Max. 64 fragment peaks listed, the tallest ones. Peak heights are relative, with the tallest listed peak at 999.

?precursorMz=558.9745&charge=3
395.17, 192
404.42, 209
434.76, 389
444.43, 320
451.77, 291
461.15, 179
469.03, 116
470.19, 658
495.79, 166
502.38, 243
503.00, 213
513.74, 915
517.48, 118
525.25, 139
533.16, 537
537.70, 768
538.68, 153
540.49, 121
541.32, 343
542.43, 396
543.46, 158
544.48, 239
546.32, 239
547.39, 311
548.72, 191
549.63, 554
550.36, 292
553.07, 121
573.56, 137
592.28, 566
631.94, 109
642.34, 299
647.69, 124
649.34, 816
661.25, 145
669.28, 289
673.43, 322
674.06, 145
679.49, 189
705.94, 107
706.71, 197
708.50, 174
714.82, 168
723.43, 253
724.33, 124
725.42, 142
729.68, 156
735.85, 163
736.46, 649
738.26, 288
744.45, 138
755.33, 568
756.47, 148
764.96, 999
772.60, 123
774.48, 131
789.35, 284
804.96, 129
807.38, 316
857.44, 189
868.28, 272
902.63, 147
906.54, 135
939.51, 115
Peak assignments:
- y5+, 592.28
- y6+ +G, 649.34
- y7+ +S, 736.46
- y8+ +A, 807.38
- y8++, 404.42
- y10++ +II, 517.48
- b6+, 642.34
- b7+ +I, 755.33
- b8++ +I, 434.76
- b9+ +A, 939.51
- b9++, 470.19
- b10++ +S, 513.74
- b11++ +G, 542.43
- b14++ +GQF, 708.50
- b15++ +I, 764.96
- b7+ isotope, 756.47
ID: IDNDALIIASGGQFIK
Conf.: 0.99
Next best: none in contention
PTMs: none | Calculated mass: 1673.8988 Da | Mass error: +1.7 ppm | Matched intensity: 41% | Bond coverage: 8 of 15 | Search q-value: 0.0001

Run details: The study covers Bathymodiolus thermophilus and Bathymodiolus azoricus. Conditions of this sample: material: gill tissue. Protein cleavage by trypsin. The fragment scans are low resolution (about ±0.5 m/z).